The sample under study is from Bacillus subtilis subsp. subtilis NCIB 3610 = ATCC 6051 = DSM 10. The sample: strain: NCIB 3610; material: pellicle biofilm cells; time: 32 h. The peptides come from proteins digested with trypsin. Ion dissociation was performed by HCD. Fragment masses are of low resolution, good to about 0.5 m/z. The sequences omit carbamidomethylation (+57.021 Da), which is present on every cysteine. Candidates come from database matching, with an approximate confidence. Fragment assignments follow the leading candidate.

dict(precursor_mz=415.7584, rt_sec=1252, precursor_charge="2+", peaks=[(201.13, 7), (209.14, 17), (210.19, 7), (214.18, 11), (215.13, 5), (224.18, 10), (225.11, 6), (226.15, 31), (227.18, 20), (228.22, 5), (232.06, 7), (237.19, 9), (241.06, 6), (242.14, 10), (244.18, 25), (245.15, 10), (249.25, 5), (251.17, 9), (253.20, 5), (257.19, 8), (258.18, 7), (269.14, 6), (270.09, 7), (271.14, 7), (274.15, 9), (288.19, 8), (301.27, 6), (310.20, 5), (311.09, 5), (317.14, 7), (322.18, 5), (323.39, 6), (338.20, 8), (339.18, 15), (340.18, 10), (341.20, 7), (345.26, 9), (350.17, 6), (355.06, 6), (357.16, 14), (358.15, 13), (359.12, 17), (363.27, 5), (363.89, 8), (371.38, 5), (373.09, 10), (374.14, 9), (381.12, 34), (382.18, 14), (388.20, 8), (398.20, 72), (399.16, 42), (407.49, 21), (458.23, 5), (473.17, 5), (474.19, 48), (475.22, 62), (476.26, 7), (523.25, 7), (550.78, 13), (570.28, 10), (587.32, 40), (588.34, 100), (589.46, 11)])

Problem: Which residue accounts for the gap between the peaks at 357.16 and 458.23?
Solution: The distance between the peaks is 101.07, which fits the residue mass of threonine (T), 101.05.

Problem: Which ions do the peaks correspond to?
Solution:
- b2-H2O+, 226.15
- b2+, 244.18
- y2+, 274.15
- b3-H2O+, 339.18
- b3+, 357.16
- y3+, 373.09
- b4+, 458.23
- y4+, 474.19
- y5-NH3+, 570.28
- y5+, 587.32

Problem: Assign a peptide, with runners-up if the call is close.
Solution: DKLTVVR
ID confidence: very high